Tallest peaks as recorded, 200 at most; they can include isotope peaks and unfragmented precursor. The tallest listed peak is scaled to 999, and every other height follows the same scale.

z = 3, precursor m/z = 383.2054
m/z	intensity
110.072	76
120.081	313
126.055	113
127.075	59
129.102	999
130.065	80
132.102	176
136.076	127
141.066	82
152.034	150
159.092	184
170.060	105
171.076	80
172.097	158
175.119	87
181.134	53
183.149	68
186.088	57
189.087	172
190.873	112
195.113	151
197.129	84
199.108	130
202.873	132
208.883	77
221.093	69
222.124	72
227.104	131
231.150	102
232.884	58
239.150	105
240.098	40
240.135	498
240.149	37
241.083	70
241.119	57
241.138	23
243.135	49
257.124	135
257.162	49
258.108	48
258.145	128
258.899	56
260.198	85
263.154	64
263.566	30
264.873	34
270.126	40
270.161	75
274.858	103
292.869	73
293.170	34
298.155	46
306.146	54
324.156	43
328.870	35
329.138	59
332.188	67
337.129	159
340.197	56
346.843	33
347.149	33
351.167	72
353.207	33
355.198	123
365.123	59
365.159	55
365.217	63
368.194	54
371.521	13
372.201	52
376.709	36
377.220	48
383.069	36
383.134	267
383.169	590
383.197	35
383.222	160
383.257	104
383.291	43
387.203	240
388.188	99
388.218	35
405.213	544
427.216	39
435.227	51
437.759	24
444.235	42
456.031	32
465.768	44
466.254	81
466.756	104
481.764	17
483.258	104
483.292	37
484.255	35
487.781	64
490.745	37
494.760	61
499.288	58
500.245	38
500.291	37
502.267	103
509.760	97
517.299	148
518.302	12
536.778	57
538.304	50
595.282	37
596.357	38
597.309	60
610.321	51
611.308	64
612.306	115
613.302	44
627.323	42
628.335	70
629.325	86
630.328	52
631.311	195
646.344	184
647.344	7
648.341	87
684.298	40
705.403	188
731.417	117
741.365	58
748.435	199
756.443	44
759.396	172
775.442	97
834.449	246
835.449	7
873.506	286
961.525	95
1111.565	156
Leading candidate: KEFPEKQEL, confident, 99%
Mods: none | Chemical formula: C52H82N12O17 | Calculated monoisotopic mass: 1146.5921 Da | Explained intensity: 25% | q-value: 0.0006 | Protein: Protein zer-1 homolog (ZER1, Q7Z7L7) | Position in protein: 579-587 | Precursor neutral mass: 1146.594 Da | Order taken from the database: K1-E2, K6-Q7
Fragment ions: 405.213 b3, 240.135 b2-H2O, 120.081 F immonium, 387.203 b3-H2O, 631.311 b5, 646.344 y5, 132.102 y1, 517.299 y4, 258.145 b2, 355.198 internal PEK, 483.258 internal PEKQ, 502.267 b4, 388.188 b3-NH3, 628.335 y5-H2O, 499.288 y4-H2O, 241.119 b2-NH3, 372.201 y6²⁺, 435.227 b7-H2O²⁺, 243.135 y2-H2O, 377.220 a3, 444.235 b7²⁺, 500.245 b8-NH3²⁺, 500.291 y4-H2O+i, 484.255 b4-H2O, 518.302 y4+i, 647.344 y5+i

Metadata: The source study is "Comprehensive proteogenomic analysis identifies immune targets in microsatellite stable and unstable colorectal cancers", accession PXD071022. The sample is from Homo sapiens. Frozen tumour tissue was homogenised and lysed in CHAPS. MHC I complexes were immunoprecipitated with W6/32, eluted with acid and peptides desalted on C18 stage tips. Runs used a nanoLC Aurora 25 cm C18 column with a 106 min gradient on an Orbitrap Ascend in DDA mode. Protease digestion: not performed. Acquisition instrument: Orbitrap Ascend.